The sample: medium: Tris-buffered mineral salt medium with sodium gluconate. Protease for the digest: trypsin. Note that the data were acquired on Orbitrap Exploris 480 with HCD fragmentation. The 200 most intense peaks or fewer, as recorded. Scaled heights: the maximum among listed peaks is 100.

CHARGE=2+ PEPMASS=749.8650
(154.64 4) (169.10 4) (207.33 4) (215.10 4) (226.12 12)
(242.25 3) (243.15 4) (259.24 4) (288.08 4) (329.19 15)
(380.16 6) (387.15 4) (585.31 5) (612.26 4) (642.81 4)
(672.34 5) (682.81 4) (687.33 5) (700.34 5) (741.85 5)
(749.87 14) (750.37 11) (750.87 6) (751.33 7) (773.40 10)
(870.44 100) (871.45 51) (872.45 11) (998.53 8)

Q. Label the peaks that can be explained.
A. {"329.19": "y3 +PGR", "585.31": "y5 +QQ", "672.34": "y6 +S", "773.40": "y7 +T", "870.44": "y8 +P", "998.53": "y9 +K", "642.81": "y12^2 +GDN", "700.34": "y13^2 +D", "215.10": "b2 +VD", "387.15": "b4 +GD", "612.26": "b6-NH3", "749.87": "prec^2", "226.12": "internal QP", "243.15": "internal NK", "288.08": "internal DGD", "750.37": "prec^2 M+1", "750.87": "prec^2 M+2", "871.45": "y8 M+1", "872.45": "y8 M+2"}

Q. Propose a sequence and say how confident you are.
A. VDGDNKPTSQQPGR
ID confidence: 0.99

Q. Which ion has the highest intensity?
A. m/z 870.44 is due to y8, that is, the last 8 residues (PTSQQPGR), charge 1+.

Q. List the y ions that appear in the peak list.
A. y3, y5, y6, y7, y8, y9, y12 and y13.